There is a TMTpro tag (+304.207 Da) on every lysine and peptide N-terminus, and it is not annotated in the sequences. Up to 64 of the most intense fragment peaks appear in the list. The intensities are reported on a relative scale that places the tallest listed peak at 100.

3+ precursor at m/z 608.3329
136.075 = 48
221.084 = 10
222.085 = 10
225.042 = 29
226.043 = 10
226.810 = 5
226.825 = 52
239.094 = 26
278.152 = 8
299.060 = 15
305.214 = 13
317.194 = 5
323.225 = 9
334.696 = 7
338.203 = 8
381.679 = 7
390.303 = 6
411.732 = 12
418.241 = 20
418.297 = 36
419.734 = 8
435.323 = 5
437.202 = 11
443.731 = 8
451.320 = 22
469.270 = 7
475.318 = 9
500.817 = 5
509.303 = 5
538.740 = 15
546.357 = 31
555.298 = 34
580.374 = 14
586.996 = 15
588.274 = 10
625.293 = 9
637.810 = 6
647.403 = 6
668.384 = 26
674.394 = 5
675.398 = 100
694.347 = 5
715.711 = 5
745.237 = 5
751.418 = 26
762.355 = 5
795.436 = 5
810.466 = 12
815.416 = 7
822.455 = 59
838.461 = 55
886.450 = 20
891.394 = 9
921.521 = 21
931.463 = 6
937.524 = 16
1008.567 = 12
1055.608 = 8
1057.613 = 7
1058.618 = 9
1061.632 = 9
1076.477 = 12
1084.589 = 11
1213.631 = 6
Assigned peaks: y3+ +AAR 317.194 | y4+ +T 418.241 | y5+ +H 555.298 | y5++ 278.152 | y6+ +L 668.384 | y6++ 334.696 | y7+ +M(+15.99) 815.416 | y8+ +A 886.450 | y8++ 443.731 | b1+ +L 418.297 | b2+ +Q 546.357 | b3+ +E 675.398 | b4+ +Y 838.461 | b5+ +V 937.524 | b6+ +A 1008.567 | y7-CH4SO+ 751.418 | y8-CH4SO+ 822.455 | y8-CH4SO++ 411.732 | y9-CH4SO+ 921.521 | y10-CH4SO+ 1084.589 | y11-CH4SO+ 1213.631 | y12-H2O++ 694.347 | a1+ 390.303 | a3+ 647.403 | a4+ 810.466 | p-CH4SO+++ 586.996 | imm Y 136.075 | cleaved tag 305.214
Possible peptides: {"LQEYVAM(+15.99)LHTAAR": "very strong"}
Elemental formula: C74[13C]7H132N20[15N]2O23S; Share of listed intensity explained: 61%; Backbone bonds with an ion: 10 of 12; Precursor neutral mass: 1821.977 Da

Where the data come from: Cleaved with trypsin. Spectra from Orbitrap Fusion Lumos.